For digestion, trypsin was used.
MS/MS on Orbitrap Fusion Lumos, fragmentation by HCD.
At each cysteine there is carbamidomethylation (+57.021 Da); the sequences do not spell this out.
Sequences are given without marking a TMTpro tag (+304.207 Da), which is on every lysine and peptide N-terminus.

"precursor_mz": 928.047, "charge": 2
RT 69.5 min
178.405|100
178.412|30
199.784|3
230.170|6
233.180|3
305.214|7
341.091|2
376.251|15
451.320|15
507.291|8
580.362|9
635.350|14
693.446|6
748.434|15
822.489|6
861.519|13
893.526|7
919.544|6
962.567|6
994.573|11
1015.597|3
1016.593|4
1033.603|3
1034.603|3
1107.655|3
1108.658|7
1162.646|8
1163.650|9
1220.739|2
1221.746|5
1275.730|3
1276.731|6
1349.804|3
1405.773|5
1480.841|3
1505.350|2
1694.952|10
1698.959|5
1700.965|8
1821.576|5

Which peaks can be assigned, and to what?
748.43 -> b4; 376.25 -> b1; 451.32 -> y1; 635.35 -> b3; 861.52 -> b5; 994.57 -> y6; 1163.65 -> b8+i; 580.36 -> y2; 1162.65 -> b8; 507.29 -> b2; 305.21 -> cleaved tag; 893.53 -> y5; 822.49 -> y4; 693.45 -> y3; 962.57 -> b6; 1034.60 -> b7+i; 1107.66 -> y7; 1275.73 -> b9; 1015.60 -> b7-H2O; 1033.60 -> b7; 1220.74 -> y8

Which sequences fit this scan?
AMQLLTAEIEK (confidence 99%)

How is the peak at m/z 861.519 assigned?
m/z 861.519, ion b5, the first 5 residues (AMQLL), charge 1+.

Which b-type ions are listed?
b1, b2, b3, b4, b5, b6, b7, b8 and b9.

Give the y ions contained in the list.
y1, y2, y3, y4, y5, y6, y7 and y8.

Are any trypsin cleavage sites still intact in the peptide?
The peptide contains none.